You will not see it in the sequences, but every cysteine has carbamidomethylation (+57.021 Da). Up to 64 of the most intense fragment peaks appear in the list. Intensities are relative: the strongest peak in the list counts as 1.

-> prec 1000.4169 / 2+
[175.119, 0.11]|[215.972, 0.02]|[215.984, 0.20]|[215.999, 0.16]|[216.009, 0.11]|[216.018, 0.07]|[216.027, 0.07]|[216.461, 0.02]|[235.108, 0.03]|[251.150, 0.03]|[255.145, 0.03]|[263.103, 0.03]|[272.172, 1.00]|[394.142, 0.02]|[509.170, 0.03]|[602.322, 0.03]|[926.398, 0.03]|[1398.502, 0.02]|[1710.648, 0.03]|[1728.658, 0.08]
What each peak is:
mz,ion
175.119,y1
235.108,a2
255.145,y2-NH3
263.103,b2
272.172,y2
394.142,b3
509.170,b4
602.322,y5
1398.502,b12
1710.648,b15-H2O
1728.658,b15
Rank 1: DFMDYMGAQHSDSKDPR (highly likely)
Chemical formula: C83H122N24O30S2
Calculated monoisotopic mass: 1998.8200 Da
Precursor mass error: -0.4 ppm
Cleavages seen: 6 of 16
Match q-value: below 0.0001
From protein: Ribosomal oxygenase 1 (RIOX1, Q9H6W3)
Precursor neutral mass: 1998.819 Da

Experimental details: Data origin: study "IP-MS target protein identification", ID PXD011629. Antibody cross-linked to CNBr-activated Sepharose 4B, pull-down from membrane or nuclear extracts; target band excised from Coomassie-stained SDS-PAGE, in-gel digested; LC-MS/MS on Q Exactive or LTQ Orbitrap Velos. The digestion used trypsin. Fragmented using HCD.